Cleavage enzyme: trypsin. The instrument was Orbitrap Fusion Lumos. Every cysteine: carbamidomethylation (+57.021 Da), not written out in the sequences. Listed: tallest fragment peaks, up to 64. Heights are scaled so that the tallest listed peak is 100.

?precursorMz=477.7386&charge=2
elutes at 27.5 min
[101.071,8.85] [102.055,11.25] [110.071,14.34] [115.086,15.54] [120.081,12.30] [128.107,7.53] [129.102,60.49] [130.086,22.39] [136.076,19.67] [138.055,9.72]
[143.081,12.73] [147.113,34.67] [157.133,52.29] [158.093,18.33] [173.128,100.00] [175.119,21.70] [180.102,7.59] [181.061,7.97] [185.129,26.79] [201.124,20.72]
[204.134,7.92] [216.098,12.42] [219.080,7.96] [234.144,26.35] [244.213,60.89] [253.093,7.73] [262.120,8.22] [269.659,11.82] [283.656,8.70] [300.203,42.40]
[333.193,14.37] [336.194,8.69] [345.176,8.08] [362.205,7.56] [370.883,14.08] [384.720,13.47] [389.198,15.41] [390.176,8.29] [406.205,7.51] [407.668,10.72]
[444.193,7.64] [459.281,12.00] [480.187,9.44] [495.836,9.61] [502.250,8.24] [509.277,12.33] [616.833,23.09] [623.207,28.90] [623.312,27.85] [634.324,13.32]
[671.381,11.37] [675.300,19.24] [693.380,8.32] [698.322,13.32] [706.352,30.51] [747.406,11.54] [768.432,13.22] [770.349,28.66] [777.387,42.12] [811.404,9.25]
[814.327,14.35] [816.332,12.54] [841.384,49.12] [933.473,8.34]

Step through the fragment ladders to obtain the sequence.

The neutral mass is 953.463 Da for the 2+ precursor at m/z 477.7386.

y ions, from the C-terminus, starting at water plus a proton (19.018):
y1 147.113: +128.095 = K
y2 234.144: +87.031 = S
y3 362.205: +128.061 = Q
y4 509.277: +147.072 = F
y5 623.312: +114.035 = N
y6 770.349: +147.037 = M(+15.99)
y7 841.384: +71.035 = A
Remainder from the last y ion to MH+: 113.09 = L/I

Peptide matched to the spectrum: IAM[Oxidation]NFQSK, computed mass 953.464 Da. The mass differences alone cannot distinguish L from I.

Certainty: very high
Marked peaks:
ion	m/z
y1+	147.113
y2+	234.144
y3+	362.205
y4+	509.277
y5+	623.312
y6+	770.349
y7+	841.384
b2+	185.129
y1-H2O+	129.102
y1-NH3+	130.086
y3-NH3+	345.176
y6-CH4SO+	706.352
y7-CH4SO+	777.387
a2+	157.133
int NFQ	390.176
int AM[Oxidation]NF	480.187
imm. Q	101.071
imm. F	120.081